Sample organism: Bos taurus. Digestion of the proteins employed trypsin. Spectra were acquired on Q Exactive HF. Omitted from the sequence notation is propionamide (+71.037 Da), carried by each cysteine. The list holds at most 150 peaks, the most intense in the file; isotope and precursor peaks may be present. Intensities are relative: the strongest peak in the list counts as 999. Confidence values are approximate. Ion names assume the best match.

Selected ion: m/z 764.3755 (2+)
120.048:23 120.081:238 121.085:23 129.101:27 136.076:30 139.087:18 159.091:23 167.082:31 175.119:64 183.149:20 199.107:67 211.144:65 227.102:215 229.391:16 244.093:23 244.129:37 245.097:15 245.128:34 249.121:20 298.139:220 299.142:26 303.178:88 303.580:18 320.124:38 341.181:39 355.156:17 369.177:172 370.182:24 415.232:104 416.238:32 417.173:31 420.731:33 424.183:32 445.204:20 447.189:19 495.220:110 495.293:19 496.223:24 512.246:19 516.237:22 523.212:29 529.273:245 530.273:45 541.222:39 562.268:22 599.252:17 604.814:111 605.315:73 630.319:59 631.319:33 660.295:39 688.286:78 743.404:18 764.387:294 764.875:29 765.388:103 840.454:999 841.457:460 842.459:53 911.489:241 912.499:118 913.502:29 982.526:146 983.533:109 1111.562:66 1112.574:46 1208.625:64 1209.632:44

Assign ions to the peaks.
y1: 175.119
y2: 303.178
y4: 529.273
y5: 630.319
y6: 743.404
y7: 840.454
y7^2: 420.731
y8: 911.489
y9: 982.526
y10: 1111.562
y11: 1208.625
y11^2: 604.814
b3: 320.124
b4: 417.173
b7: 688.286
y4-NH3: 512.246
b6-H2O: 599.252
a7: 660.295
internal PL-CO: 183.149
internal TP: 199.107
internal PL: 211.144
internal PE: 227.102
internal FP: 245.128
internal PEA: 298.139
internal PEAA: 369.177
internal FPEA: 445.204
F immonium: 120.081
F immonium 13C: 121.085
internal PEA 13C: 299.142
internal PEAA 13C: 370.182
y4 13C: 530.273
y11^2 13C: 605.315
y5 13C: 631.319
y7 13C: 841.457
y7 13C2: 842.459
y8 13C: 912.499
y8 13C2: 913.502
y9 13C: 983.533
y10 13C: 1112.574
y11 13C: 1209.632

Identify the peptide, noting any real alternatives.
GDFPEAAPLTPEQR
Reliability: high

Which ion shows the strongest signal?
That peak, m/z 840.454, is y7: the last 7 residues (PLTPEQR), charge 1+.

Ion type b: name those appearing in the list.
b3, b4 and b7.

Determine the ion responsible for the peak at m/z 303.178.
At m/z 303.178 the ion is y2, which denotes the last 2 residues (QR), charge 1+.

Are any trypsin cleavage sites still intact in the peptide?
No, none.